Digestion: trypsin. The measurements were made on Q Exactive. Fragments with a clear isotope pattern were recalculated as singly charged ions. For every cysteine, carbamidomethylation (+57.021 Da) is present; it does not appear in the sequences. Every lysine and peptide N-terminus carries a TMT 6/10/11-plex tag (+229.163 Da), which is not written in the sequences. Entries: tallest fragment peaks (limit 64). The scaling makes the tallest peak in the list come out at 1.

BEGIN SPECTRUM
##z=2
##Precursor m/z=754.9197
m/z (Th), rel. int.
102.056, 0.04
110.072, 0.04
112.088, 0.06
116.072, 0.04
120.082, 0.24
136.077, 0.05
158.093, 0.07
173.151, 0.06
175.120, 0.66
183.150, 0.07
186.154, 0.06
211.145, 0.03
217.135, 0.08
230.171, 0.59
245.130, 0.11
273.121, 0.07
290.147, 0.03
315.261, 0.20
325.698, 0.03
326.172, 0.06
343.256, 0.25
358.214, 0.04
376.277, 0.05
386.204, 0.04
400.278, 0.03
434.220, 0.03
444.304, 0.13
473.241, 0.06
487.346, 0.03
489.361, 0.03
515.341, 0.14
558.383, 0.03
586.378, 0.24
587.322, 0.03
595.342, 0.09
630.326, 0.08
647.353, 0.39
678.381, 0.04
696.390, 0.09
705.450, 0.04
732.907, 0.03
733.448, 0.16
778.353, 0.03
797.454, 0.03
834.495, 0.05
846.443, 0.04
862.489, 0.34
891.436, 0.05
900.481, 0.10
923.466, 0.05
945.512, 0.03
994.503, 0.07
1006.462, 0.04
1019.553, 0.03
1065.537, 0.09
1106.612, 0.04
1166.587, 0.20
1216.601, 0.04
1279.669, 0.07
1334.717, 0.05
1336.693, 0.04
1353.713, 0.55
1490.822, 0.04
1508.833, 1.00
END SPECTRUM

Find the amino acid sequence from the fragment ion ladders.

Since the precursor at m/z 754.9197 has charge 2+, its neutral mass is 1507.825 Da.

y ions: C-terminus first, starting mass water plus a proton (19.018):
y1 175.120: +156.102 = R
y2 290.147: +115.027 = D
y(n) 647.353: +357.206 = a gap that this step does not resolve
y(n) 923.466: +276.113 = a gap that could be E + F
y(n) 994.503: +71.037 = A
y(n) 1065.537: +71.034 = A
y(n) 1166.587: +101.050 = T
Last y ion to MH+: 342.25 = L/I with the terminal +229.16

b series, read from the N-terminus, beginning at a proton (1.007):
b1 343.256: +342.249 = L/I with the terminal +229.16
b2 444.304: +101.048 = T
b3 515.341: +71.037 = A
b4 586.378: +71.037 = A
b5 733.448: +147.070 = F
b6 862.489: +129.041 = E
b8 1106.612: +244.123 = a gap that could be F + P, or L/I + M
b10 1334.717: +228.105 = a gap that could be D + L/I, or E + V, or M + P, or N + N
Whole peptide (MH+, less water) minus the last b ion: 156.10 = R

Joining the ladders at b 1106.612 and y 290.147: 113.08 = L/I

Reading, N- to C-terminus: LTAAFE(244.123 Da)LDR (unresolved stretches are given as masses). L stands for leucine or isoleucine, which have the same mass.

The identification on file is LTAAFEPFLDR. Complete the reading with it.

PF accounts for the 244.123 gap (calc. 244.121).
The whole peptide comes to 1507.824 Da, against 1507.825 measured.

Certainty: 99%
Ions assigned: 102.056 imm E; 112.088 imm R-NH3; 120.082 imm F; 158.093 y1-NH3; 175.120 y1; 217.135 internal PF-CO; 230.171 cleaved tag; 245.130 internal PF; 273.121 y2-NH3; 290.147 y2; 315.261 a1; 343.256 b1; 358.214 internal PFL; 386.204 y3-NH3; 444.304 b2; 473.241 internal PFLD; 487.346 a3; 515.341 b3; 558.383 a4; 586.378 b4; 630.326 y5-NH3; 647.353 y5; 705.450 a5; 733.448 b5; 834.495 a6; 862.489 b6; 923.466 y7; 994.503 y8; 1065.537 y9; 1106.612 b8; 1166.587 y10; 1334.717 b10; 1508.833 parent